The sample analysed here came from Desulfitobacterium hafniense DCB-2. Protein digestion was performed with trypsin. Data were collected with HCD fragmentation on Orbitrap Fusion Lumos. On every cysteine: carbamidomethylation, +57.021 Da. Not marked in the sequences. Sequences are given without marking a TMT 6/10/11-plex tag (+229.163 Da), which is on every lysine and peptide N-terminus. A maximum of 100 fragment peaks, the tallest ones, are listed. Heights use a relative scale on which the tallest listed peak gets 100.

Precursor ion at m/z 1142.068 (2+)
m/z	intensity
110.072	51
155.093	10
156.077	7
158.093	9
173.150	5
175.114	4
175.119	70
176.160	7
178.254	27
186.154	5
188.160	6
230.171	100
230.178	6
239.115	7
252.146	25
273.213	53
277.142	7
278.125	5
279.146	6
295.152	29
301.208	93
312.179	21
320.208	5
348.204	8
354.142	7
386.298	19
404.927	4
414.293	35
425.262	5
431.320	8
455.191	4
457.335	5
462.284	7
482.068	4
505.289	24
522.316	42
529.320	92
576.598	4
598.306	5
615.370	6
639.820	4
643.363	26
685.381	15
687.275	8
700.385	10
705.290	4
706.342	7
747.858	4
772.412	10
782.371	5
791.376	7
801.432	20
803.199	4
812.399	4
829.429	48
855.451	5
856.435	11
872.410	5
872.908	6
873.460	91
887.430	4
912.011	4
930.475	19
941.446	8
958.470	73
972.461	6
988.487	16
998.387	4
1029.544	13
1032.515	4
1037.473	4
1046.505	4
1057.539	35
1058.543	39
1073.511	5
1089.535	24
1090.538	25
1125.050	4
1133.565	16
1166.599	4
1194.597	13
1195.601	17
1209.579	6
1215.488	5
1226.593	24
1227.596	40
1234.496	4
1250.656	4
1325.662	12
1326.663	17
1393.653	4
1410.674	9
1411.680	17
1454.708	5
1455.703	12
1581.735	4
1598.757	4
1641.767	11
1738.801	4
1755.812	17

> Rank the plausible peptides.
AIDNGEEVHTDTSYPIHR
Conf.: 99%
Runners-up: none close

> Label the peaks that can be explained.
110.072  H immonium
158.093  y1-NH3
175.119  y1
230.171  intact tag
239.115  int. HT
273.213  a1
295.152  y2-NH3
301.208  b1
312.179  y2
348.204  int. PIH
354.142  int. HTD
386.298  a2
414.293  b2
425.262  y3
455.191  int. HTDT
505.289  y4-NH3
522.316  y4
529.320  b3
615.370  a4
639.820  b10-NH3 2+
643.363  b4
685.381  y5
700.385  b5
747.858  b12-NH3 2+
772.412  y6
801.432  a6
812.399  b6-NH3
829.429  b6
855.451  y7-H2O
856.435  y7-NH3
872.410  b14-H2O 2+
872.908  b14-NH3 2+
873.460  y7
930.475  a7
941.446  b7-NH3
958.470  b7
988.487  y8
1029.544  a8
1046.505  b17-NH3 2+
1057.539  b8
1058.543  b8 isotope
1089.535  y9
1090.538  y9 isotope
1166.599  a9
1194.597  b9
1195.601  b9 isotope
1209.579  y10-NH3
1226.593  y10
1325.662  y11
1326.663  y11 isotope
1393.653  b11-NH3
1410.674  b11
1454.708  y12
1581.735  b13-NH3
1598.757  b13